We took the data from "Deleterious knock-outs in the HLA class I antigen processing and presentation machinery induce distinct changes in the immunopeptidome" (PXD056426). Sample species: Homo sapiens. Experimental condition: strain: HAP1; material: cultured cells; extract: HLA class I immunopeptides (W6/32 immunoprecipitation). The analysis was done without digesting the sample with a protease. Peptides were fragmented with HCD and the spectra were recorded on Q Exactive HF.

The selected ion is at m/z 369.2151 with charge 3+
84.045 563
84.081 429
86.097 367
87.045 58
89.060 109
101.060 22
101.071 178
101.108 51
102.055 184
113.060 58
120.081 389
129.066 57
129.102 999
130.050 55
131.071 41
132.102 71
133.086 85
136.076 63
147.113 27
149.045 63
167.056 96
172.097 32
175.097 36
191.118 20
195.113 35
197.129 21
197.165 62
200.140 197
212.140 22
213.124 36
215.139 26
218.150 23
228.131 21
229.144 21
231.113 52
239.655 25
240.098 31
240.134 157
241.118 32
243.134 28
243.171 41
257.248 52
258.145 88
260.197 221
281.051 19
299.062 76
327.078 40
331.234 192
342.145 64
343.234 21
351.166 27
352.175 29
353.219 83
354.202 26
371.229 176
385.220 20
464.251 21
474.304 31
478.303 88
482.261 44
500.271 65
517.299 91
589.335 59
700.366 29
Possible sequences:
1. KELEQFAKL: confident
Modified residues: none | Formula: C51H84N12O15 | Matched intensity: 55% | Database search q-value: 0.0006 | Observed mass: 1104.623 Da | Residues the ladder does not order: K1-E2
Annotation:
84.045 563 E-18 immonium
84.081 429 K-17 immonium
86.097 367 L/I immonium
87.045 58 unassigned
89.060 109 unassigned
101.060 22 unassigned
101.071 178 Q immonium
101.108 51 a1
102.055 184 E immonium
113.060 58 unassigned
120.081 389 F immonium
129.066 57 unassigned
129.102 999 unassigned
130.050 55 unassigned
131.071 41 unassigned
132.102 71 y1
133.086 85 unassigned
136.076 63 unassigned
147.113 27 unassigned
149.045 63 unassigned
167.056 96 unassigned
172.097 32 unassigned
175.097 36 unassigned
191.118 20 unassigned
195.113 35 unassigned
197.129 21 unassigned
197.165 62 unassigned
200.140 197 unassigned
212.140 22 unassigned
213.124 36 unassigned
215.139 26 unassigned
218.150 23 unassigned
228.131 21 unassigned
229.144 21 unassigned
231.113 52 unassigned
239.655 25 y4^2
240.098 31 unassigned
240.134 157 b2-18
241.118 32 b2-17
243.134 28 unassigned
243.171 41 y2-17
257.248 52 unassigned
258.145 88 b2
260.197 221 y2
281.051 19 unassigned
299.062 76 unassigned
327.078 40 unassigned
331.234 192 y3
342.145 64 unassigned
343.234 21 a3
351.166 27 unassigned
352.175 29 unassigned
353.219 83 b3-18
354.202 26 b3-17
371.229 176 b3
385.220 20 unassigned
464.251 21 unassigned
474.304 31 unassigned
478.303 88 y4
482.261 44 b4-18
500.271 65 b4
517.299 91 unassigned
589.335 59 y5-17
700.366 29 unassigned